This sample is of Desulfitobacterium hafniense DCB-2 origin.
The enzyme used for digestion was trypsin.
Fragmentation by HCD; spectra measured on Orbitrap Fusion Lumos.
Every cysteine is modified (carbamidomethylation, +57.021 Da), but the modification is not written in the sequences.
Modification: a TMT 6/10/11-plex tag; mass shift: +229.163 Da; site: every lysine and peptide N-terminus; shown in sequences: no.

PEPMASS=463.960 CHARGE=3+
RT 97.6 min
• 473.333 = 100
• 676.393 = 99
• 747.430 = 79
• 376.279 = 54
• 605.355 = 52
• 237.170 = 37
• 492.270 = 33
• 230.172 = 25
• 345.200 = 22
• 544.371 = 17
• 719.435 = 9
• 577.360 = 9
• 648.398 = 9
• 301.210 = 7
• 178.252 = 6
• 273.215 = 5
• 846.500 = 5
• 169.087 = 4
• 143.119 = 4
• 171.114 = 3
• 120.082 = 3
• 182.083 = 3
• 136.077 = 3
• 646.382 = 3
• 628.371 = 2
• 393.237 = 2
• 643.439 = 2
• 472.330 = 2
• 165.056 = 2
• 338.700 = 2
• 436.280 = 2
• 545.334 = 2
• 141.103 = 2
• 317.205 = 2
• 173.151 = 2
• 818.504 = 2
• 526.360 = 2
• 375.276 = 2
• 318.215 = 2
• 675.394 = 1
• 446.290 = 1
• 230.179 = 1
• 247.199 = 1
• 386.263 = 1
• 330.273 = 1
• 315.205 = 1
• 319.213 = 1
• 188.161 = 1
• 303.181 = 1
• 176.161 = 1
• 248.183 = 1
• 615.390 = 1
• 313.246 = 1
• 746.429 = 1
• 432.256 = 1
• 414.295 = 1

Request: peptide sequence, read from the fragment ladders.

The precursor at m/z 463.960 with charge 3+ has a neutral mass of 1388.858 Da.

y ladder, read from the C-terminal end, beginning with water plus a proton (19.018):
y1 376.279: +357.261 = K(+229.16)
y2 473.333: +97.054 = P
y3 544.371: +71.038 = A
y4 643.439: +99.068 = V
End of the y ladder to MH+: 746.43 = an open gap

In the b series, reading runs from the N-terminus and begins at a proton (1.007):
b1 345.200: +344.193 = D with the terminal +229.16
b2 492.270: +147.070 = F
b3 605.355: +113.085 = L/I
b4 676.393: +71.038 = A
b5 747.430: +71.037 = A
b6 846.500: +99.070 = V
Between the last b ion and the whole peptide (MH+ - H2O): 525.35 = an open gap

The spectrum is assigned to DFLAAVAPK, calculated mass 1388.843 Da. Note that the steps do not separate L from I.

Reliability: 99%
Assigned peaks: imm F at 120.08 | int AV-28 at 143.12 | int AV at 171.11 | cleaved tag at 230.17 | y2^2 at 237.17 | a1 at 317.21 | b1 at 345.20 | y1 at 376.28 | y2 at 473.33 | b2 at 492.27 | y3-18 at 526.36 | y3 at 544.37 | a3 at 577.36 | b3 at 605.36 | y4 at 643.44 | a4 at 648.40 | b4 at 676.39 | a5 at 719.44 | b5 at 747.43 | a6 at 818.50 | b6 at 846.50